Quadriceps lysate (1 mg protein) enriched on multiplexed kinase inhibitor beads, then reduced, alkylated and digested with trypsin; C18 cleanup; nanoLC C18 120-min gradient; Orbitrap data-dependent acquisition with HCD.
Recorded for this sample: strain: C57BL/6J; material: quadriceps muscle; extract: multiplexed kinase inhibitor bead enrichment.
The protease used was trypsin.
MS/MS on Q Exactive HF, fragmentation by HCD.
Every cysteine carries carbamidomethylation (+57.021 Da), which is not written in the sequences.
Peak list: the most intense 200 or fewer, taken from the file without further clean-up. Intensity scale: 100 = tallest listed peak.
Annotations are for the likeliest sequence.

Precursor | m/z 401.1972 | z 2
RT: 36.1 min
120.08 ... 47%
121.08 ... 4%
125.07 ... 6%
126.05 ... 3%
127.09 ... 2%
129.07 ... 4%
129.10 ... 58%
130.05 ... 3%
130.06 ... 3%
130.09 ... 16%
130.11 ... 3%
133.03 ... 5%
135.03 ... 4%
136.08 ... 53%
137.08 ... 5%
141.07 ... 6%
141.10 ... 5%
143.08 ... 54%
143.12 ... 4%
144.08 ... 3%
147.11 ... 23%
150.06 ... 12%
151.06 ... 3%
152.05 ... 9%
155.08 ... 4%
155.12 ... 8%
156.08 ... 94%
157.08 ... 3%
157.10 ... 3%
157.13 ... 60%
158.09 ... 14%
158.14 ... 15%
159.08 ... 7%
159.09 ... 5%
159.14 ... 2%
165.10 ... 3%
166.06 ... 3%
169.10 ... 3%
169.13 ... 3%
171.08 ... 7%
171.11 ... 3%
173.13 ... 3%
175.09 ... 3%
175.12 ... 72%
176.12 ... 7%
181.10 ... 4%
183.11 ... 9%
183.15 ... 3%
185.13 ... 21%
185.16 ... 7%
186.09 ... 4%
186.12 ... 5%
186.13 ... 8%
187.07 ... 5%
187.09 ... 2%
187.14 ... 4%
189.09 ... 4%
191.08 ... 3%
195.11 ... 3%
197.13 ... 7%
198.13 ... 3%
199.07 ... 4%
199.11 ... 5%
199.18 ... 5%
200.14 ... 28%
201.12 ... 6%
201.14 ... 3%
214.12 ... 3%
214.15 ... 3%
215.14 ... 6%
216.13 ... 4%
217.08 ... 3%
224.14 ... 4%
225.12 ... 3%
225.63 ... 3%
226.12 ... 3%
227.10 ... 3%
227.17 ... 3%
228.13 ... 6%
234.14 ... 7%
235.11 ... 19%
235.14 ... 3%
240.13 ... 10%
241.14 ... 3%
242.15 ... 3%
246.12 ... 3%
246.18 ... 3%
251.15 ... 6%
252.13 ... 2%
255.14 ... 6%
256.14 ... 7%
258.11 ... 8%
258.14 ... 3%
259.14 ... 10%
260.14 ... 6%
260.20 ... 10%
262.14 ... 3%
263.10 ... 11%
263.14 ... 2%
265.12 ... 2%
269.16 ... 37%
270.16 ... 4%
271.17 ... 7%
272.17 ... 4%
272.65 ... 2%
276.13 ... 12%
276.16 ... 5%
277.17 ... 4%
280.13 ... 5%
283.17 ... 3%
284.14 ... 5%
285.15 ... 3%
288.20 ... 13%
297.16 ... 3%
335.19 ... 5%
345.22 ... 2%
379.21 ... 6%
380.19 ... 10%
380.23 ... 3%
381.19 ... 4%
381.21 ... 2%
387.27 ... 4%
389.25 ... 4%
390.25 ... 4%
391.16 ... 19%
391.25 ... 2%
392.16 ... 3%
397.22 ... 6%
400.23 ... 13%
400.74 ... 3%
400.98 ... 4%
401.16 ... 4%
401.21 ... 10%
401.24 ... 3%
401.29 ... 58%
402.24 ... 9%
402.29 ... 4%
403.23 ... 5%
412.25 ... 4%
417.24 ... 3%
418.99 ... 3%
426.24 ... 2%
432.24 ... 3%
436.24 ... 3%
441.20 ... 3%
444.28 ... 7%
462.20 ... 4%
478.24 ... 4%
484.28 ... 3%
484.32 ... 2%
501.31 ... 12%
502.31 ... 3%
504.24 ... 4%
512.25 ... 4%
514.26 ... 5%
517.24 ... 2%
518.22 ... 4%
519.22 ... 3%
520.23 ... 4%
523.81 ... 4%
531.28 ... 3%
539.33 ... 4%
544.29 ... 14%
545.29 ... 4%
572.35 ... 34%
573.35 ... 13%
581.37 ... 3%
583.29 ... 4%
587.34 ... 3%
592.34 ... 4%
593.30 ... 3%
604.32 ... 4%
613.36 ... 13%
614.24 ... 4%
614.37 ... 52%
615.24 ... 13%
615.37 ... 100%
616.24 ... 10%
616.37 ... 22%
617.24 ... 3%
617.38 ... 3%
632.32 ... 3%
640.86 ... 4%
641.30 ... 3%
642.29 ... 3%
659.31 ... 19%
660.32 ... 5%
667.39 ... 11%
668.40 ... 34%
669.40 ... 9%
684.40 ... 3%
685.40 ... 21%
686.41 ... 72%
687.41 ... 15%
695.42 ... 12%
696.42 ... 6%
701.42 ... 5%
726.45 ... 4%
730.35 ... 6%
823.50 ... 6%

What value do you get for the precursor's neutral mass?
Subtract 1.00728 from the m/z and multiply the result by 2: 800.380 Da.

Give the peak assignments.
imm(F) (120.08) | imm(F) iso1 (121.08) | b2-H2O (125.07) | b2 (143.08) | b2 iso1 (144.08) | y1 (156.08) | y1 iso1 (157.08) | y2-H2O (251.15) | b3 (258.11) | y2 (269.16) | y2 iso1 (270.16) | y4++ (272.65) | y3-H2O (379.21) | y3-NH3 (380.19) | internal DFQ (391.16) | internal DFQ iso1 (392.16) | y3 (397.22) | internal ADFQ (462.20) | internal DFQL (504.24) | y4 (544.29) | y4 iso1 (545.29) | y5-H2O (641.30) | y5-NH3 (642.29) | y5 (659.31) | y5 iso1 (660.32) | y6 (730.35)

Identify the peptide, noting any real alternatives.
* AADFQLH (firm, 99%)

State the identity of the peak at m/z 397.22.
You are looking at y3 at m/z 397.22, which corresponds to the last 3 residues (QLH), charge 1+.